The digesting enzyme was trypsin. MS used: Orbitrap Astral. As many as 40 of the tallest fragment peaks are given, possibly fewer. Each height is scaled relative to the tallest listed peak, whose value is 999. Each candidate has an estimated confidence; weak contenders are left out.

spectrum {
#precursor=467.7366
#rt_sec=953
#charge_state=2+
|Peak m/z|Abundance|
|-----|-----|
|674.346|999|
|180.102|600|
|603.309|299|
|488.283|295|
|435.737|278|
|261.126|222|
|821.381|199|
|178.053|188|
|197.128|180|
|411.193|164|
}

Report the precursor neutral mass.
Taking the proton mass 1.00728 off the m/z and then multiplying by 2 gives 933.459 Da.

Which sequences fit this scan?
1. LM[Oxidation]ADLEAR (99%)

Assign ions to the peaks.
b(2)-64 = 197.128, b(2) = 261.126, y(7)^2 = 411.193, prec-64^2 = 435.737, y(4) = 488.283, y(5) = 603.309, y(6) = 674.346, y(7) = 821.381

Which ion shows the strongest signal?
Identity of m/z 674.346: y(6) - the last 6 residues (ADLEAR), charge 1+.